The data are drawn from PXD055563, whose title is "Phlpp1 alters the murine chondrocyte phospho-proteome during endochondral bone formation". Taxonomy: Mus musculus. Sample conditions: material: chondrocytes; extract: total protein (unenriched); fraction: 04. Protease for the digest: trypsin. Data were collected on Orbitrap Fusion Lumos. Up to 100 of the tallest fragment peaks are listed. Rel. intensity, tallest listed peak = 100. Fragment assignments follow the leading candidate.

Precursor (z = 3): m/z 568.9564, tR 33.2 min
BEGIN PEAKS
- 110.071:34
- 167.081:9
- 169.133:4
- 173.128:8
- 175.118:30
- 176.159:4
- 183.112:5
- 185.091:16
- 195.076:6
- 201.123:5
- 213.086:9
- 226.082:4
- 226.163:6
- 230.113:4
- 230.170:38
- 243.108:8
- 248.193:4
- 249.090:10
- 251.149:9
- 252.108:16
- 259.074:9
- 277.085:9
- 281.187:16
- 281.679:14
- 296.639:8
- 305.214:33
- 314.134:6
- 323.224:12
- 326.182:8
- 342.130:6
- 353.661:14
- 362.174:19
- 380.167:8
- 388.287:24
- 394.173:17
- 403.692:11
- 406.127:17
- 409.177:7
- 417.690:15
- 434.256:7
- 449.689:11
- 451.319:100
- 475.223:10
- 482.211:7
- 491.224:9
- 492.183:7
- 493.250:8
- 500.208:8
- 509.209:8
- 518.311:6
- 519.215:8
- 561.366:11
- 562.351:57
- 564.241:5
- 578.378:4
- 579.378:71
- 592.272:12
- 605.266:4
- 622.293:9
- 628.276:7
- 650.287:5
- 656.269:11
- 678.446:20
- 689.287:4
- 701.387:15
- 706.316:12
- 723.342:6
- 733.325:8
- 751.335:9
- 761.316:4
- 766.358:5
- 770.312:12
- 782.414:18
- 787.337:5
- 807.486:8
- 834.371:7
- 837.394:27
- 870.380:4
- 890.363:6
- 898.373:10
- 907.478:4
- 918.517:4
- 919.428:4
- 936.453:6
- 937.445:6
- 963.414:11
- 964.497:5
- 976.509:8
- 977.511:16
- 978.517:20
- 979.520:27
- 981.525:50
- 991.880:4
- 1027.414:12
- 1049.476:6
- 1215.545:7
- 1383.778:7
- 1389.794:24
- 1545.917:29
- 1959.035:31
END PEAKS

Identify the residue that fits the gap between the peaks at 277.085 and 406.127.
The spacing comes out at 129.042. That corresponds to glutamate (E), residue mass 129.043.

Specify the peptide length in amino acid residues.
The peptide has 11 residues.

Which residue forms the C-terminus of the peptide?
Lysine [K].

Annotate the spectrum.
110.071 -> Imm-H, 213.086 -> b2-64, 226.163 -> y1^2+, 249.090 -> a2, 259.074 -> b2-18, 277.085 -> b2, 281.679 -> y2-17^2+, 305.214 -> whole tag, 342.130 -> b3-64, 380.167 -> internal HNQ, 406.127 -> b3, 449.689 -> b7^2+, 451.319 -> y1, 493.250 -> internal LHNQ, 509.209 -> internal HNQE, 519.215 -> b4, 561.366 -> y2-18, 562.351 -> y2-17, 579.378 -> y2, 592.272 -> b5-64, 628.276 -> a5, 656.269 -> b5, 678.446 -> y3, 706.316 -> b6-64, 770.312 -> b6, 807.486 -> y4, 834.371 -> b7-64, 870.380 -> a7, 898.373 -> b7, 918.517 -> y5-17, 963.414 -> b8-64, 1027.414 -> b8

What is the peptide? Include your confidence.
1) M[+15.9949]EELHNQEVQK[+304.2071], 99%

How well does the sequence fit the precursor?
The calculated value is m/z 568.9564, and the resulting error is 0.0 ppm.